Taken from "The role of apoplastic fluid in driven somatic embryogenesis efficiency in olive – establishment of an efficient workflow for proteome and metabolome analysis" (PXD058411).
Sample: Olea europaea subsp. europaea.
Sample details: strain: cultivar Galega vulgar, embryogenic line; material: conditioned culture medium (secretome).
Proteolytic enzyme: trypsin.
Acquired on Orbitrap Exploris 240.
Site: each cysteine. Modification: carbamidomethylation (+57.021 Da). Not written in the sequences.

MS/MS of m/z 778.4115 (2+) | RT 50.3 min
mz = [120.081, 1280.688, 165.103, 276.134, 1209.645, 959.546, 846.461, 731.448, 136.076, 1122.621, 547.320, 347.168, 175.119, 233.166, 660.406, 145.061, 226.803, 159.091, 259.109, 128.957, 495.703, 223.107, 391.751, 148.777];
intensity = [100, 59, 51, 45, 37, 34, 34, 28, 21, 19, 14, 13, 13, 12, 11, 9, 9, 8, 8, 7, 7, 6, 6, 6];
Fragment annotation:
  175.119 y1
  547.320 y5
  660.406 y6
  731.448 y7
  846.461 y8
  959.546 y9
  1122.621 y10
  1209.645 y11
  1280.688 y12
  276.134 b2
  347.168 b3
  259.109 b2-NH3
  120.081 imm F
  136.076 imm Y
Sequences that fit:
1. FQASYLDALSTAIR (confidence 99%)
Modifications: none
Mass error: +2.7 ppm
Intensity explained: 78%
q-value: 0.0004
Stretches of unproven order: F1-Q2, S10-I13